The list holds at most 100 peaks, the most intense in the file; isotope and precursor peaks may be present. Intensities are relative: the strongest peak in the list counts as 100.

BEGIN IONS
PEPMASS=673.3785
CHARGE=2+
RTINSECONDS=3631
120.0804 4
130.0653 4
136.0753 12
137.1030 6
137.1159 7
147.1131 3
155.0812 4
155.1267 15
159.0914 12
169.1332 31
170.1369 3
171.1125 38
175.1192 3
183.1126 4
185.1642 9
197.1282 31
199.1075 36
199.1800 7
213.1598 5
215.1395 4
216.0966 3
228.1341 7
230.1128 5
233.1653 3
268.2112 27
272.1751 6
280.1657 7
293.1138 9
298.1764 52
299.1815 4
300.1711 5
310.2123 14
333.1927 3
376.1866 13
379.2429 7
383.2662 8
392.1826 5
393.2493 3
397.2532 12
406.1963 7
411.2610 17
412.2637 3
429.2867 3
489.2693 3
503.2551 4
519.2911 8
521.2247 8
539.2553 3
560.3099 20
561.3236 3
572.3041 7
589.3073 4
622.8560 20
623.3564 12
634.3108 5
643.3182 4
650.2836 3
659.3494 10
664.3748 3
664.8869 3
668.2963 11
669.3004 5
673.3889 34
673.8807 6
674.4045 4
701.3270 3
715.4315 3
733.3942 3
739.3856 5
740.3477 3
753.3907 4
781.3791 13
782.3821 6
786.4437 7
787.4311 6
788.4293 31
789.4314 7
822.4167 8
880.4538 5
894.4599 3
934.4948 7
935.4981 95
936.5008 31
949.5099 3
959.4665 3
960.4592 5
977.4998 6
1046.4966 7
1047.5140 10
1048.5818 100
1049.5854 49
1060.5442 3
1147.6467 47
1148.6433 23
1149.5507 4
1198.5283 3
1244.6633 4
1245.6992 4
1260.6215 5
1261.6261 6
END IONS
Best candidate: TPVLFDIYEIK(+8.01) (99%)
Modifications: a heavy SILAC label on K11 | Molecular formula: C59[13C]6H100N10[15N]2O18 | Precursor error: +0.3 ppm | Matched intensity: 73% | Bond coverage: 9 of 10 | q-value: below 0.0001 | Neutral mass: 1344.742 Da | Order not fixed by the main ion series: D6-I7
Interpreted peaks:
1048.5818: y8
935.4981: y7
298.1764: b3
1049.5854: y8 isotope
1147.6467: y9
171.1125: a2
199.1075: b2
197.1282: int(PV)
169.1332: int(PV-CO)
936.5008: y7 isotope
788.4293: y6
268.2112: y2
1148.6433: y9 isotope
560.3099: y4
622.8560: y10^2
411.2610: b4
155.1267: y1
310.2123: int(PVL)
376.1866: int(LFD)
397.2532: y3
623.3564: y10^2 isotope
136.0753: imm. Y
185.1642: int(VL-CO)
293.1138: int(YE)
521.2247: int(DIYE)
383.2662: a4
137.1159: y1-H2O
406.1963: int(IYE)
280.1657: b3-H2O
572.3041: int(PVLFD)
789.4314: y6 isotope
379.2429: y3-H2O
786.4437: b7
213.1598: int(VL)
392.1826: int(DIY)
299.1815: b3 isotope
120.0804: imm. F
949.5099: b8
664.3748: p-H2O^2
170.1369: int(PV-CO) isotope
1060.5442: b9-H2O
412.2637: b4 isotope
489.2693: int(LFDI)
393.2493: b4-H2O

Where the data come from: Sampled organism(s): Homo sapiens. Digestion protease: trypsin. Spectra were recorded on Orbitrap Fusion Lumos using HCD fragmentation.